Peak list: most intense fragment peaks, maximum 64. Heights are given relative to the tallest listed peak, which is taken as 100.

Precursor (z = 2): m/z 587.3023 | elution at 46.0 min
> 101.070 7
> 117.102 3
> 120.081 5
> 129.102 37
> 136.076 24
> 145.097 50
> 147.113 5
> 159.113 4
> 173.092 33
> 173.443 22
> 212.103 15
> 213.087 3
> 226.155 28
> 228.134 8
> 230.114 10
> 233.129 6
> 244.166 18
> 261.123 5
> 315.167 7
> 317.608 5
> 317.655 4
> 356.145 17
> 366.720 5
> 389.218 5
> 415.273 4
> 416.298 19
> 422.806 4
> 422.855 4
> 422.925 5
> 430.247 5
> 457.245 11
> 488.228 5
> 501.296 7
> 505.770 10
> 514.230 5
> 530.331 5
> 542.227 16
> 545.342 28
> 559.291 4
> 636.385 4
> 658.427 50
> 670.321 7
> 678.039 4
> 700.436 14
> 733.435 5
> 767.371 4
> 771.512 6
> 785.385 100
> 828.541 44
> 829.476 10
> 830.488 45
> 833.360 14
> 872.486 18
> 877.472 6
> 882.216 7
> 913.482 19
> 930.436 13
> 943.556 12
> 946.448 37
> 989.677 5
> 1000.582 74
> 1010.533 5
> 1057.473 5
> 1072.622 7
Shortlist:
1. YPKPEEWPK - secure, 99%
Elemental formula: C57H80N12O15 | Cleavages seen: 7 of 8 | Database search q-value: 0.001 | Stretches of unproven order: P4-E5
Annotated peaks: y6 785.385, y1-H2O 129.102, y2-H2O 226.155, Imm-Y 136.076, y7 913.482, y2 244.166, int PEE 356.145, int PEEW 542.227, b7 930.436, y7^2 457.245, y8^2 505.770, y5-H2O 670.321, a2 233.129, b2 261.123, b3 389.218, y3 430.247, y1 147.113, y8 1010.533, y4 559.291, y6-H2O 767.371

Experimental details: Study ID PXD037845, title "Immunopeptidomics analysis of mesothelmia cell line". Sample source (organism): Homo sapiens. Protease digestion: not performed. Instrument: Orbitrap Fusion.